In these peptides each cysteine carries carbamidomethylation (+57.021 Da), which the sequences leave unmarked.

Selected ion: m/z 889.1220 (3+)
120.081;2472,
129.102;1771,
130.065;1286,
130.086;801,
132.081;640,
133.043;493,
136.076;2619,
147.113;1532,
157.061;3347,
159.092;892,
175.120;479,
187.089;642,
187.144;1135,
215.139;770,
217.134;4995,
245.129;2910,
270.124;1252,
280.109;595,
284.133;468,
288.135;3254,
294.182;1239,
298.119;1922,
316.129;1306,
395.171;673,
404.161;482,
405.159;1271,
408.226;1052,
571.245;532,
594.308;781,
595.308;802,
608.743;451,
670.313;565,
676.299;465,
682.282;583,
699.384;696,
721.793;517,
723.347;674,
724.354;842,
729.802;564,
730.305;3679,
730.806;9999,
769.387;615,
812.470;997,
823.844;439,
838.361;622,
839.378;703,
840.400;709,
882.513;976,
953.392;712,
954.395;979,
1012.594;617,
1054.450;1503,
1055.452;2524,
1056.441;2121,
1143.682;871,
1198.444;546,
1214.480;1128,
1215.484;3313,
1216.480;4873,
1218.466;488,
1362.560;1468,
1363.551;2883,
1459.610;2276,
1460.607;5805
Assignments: y2 284.133, y5 571.245, y6 670.313, y7 769.387, b6 699.384, b7 812.470, b9 1012.594, immonium Y 136.076
Best candidate: HYTLALLLSPYSYTTTAVVTDAHQ
Estimated confidence: fairly confident
Mods: none | Calculated monoisotopic mass: 2664.3435 Da | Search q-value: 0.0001 | Protein match: Transthyretin (ttr, A0A8P4KCR1) | Location: 128-151 | Stretches of unproven order: H1-L6, L8-S9, P10-A17, T20-A22, H23-Q24

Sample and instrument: Sampled organism(s): Dicentrarchus labrax. Enzyme used for proteolysis: trypsin. What were the spectra measured on? Orbitrap Exploris 480.